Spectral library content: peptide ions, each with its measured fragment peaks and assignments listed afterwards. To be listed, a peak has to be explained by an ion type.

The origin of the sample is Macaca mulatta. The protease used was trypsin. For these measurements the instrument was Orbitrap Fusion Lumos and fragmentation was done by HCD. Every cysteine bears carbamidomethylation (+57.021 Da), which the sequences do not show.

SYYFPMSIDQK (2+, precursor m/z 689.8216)
120.080		7 (immonium F)
129.103		6 (y1-H2O)
136.075		55 (immonium Y)
147.113		3 (y1)
223.108		68 (a2)
229.101		3 (PM internal)
251.103		41 (b2)
258.145		8 (y2-NH3)
275.172		7 (y2)
283.144		19 (YF-CO internal)
311.139		3 (YF internal)
390.199		10 (y3)
409.707		9 (y7++)
414.166		26 (b3)
483.237		4 (y8++)
503.282		4 (y4)
544.245		15 (PMSID internal)
590.316		15 (y5)
721.358		7 (y6)
800.401		5 (y7-H2O)
818.409		100 (y7)
965.474		29 (y8)
1128.538		21 (y9)
Assignment confidence: 0.99

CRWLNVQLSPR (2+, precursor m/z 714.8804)
133.043		47 (a1)
159.092		24 (immonium W)
175.118		53 (y1)
255.146		46 (y2-NH3)
272.172		50 (y2)
300.113		49 (b2-NH3)
317.138		27 (b2)
406.204		100 (b6-H2O++)
600.351		30 (y5)
706.367		66 (parent-NH3++)
730.344		27 (b5)
813.456		40 (y7)
926.539		42 (y8)
1112.611		67 (y9)
1157.593		69 (b9)
Assignment confidence: 0.99

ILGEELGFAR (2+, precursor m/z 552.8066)
120.081		2 (immonium F)
159.076		1 (GE-CO internal)
171.113		2 (LG internal)
175.120		4 (y1)
187.072		2 (GE internal)
199.181		45 (a2)
227.176		15 (b2)
246.156		2 (y2)
284.198		3 (b3)
300.157		2 (LGE internal)
316.115		2 (GEE internal)
393.226		1 (y3)
413.239		1 (b4)
429.200		2 (LGEE internal)
450.248		10 (y4)
496.266		1 (y9++)
514.290		1 (a5)
542.287		1 (b5)
563.332		11 (y5)
692.376		12 (y6)
821.418		6 (y7)
878.439		100 (y8)
991.523		20 (y9)
Assignment confidence: 0.99